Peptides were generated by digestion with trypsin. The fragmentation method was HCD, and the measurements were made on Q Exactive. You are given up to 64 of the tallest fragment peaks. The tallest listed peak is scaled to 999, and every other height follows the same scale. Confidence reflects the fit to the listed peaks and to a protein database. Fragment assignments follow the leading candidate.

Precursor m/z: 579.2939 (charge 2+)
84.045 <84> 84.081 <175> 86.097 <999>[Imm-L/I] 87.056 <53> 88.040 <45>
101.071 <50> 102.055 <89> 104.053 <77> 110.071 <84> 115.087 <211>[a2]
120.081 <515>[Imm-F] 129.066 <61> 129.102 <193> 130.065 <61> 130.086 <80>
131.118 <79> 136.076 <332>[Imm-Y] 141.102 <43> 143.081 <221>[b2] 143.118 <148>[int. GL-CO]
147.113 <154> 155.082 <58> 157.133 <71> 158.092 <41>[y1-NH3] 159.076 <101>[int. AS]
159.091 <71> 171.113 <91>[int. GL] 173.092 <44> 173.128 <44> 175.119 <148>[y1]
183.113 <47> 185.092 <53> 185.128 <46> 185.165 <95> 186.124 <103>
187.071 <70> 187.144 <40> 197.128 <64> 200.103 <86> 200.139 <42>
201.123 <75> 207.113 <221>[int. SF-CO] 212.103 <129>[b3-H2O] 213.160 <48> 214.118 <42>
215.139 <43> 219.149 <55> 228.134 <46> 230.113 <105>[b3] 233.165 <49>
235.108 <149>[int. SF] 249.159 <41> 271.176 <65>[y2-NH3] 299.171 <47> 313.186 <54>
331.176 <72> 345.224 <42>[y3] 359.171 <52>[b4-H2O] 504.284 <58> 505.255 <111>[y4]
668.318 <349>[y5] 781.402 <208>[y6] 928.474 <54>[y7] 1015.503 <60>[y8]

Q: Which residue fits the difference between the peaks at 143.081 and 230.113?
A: Between the peaks lies a gap of 87.032, matching serine (S), for which the residue mass is 87.032.

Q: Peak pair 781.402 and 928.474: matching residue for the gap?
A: The gap amounts to 147.072; the matching residue is phenylalanine (F) at residue mass 147.068.

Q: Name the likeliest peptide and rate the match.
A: AASFIYC[Carbamidomethyl]GLR (high, 99%)

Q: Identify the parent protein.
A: N,N-diacetylchitobiose phosphorylase (RIL183_07241, A0A0M6WZC5, Roseburia inulinivorans), residues 347 to 356 (other genes whose proteins hold it: 2).